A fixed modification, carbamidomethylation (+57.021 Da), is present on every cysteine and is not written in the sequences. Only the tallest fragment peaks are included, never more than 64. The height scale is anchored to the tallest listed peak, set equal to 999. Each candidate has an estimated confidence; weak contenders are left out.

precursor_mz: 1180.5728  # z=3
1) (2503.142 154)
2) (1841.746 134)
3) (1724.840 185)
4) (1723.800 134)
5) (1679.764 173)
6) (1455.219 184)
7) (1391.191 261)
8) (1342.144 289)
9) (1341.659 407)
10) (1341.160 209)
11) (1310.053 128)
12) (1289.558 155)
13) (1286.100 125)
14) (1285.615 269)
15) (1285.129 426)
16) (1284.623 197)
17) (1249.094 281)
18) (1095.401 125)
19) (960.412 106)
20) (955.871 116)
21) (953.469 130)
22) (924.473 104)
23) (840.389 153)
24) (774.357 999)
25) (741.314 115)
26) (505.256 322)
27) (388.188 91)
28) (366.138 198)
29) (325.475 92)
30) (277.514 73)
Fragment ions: none
Rank 1: none found

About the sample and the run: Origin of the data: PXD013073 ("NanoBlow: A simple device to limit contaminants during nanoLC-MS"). Species: Mus musculus. The sample: material: brain tryptic digest; dose: 100 ng peptide injected. Peptides were generated by digestion with trypsin. Fragmentation: HCD; instrument: Q Exactive.